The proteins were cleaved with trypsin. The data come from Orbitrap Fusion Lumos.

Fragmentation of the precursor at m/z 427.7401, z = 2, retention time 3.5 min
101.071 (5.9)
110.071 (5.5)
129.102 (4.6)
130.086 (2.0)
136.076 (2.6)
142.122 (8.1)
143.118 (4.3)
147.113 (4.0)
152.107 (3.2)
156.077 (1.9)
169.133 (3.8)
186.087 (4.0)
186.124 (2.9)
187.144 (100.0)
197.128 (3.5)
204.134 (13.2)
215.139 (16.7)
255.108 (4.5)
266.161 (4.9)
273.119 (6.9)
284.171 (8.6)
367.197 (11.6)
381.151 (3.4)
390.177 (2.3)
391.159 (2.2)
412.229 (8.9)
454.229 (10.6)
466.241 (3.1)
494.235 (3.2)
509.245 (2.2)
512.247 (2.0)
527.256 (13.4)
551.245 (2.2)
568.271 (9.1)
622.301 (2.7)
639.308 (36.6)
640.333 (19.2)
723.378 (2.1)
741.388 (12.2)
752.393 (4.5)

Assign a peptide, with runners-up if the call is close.
TLIDQHK
Probability: 85%
Not ruled out: LTIDQHK (10%)

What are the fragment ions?
  187.14 a2+
  215.14 b2+
  527.26 y4+
  412.23 y3+
  284.17 y2+
  101.07 Imm-Q
  110.07 Imm-H
  266.16 y2-H2O+
  129.10 y1-H2O+
  147.11 y1+
  197.13 b2-H2O+
  381.15 int DQH
  494.24 int IDQH
  509.25 y4-H2O+
  130.09 y1-NH3+

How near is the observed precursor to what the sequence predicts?
Calc. m/z 427.7402, error -0.1 ppm.

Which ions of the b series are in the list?
b2.

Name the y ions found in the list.
y1, y2, y3 and y4.